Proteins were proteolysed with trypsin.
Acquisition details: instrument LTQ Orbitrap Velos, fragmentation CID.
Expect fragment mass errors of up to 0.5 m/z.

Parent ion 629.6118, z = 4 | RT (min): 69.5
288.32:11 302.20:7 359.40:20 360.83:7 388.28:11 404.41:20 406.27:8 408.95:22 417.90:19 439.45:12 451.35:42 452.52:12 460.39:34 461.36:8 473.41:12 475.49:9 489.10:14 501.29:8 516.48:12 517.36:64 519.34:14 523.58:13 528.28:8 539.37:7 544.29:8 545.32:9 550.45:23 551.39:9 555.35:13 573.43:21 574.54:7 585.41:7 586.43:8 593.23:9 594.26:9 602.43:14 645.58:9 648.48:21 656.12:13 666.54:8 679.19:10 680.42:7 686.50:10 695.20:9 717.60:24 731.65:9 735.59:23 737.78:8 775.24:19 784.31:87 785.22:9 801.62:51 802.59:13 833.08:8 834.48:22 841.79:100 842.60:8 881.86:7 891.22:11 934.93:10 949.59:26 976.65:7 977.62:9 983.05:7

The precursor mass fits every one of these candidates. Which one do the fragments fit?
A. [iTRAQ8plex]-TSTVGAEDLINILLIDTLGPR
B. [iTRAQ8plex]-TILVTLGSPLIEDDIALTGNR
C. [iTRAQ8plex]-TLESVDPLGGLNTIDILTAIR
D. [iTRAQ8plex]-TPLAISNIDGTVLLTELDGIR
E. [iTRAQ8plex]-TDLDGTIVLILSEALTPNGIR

[iTRAQ8plex]-TLESVDPLGGLNTIDILTAIR (C). Looking at matched b and y ions, we get 3 for A, 4 for B, 17 for C, 4 for D and 4 for E.

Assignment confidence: high
Fragment assignments: 288.32 y2+; 359.40 y3+; 460.39 y4+; 573.43 y5+; 686.50 y6+; 679.19 y13++; 784.31 y15++; 841.79 y16++; 891.22 y17++; 934.93 y18++; 406.27 b1+; 519.34 b2+; 648.48 b3+; 834.48 b5+; 949.59 b6+; 735.59 b4+ or y14++; 801.62 y7+ or b13++; 461.36 y4+ isotope; 574.54 y5+ isotope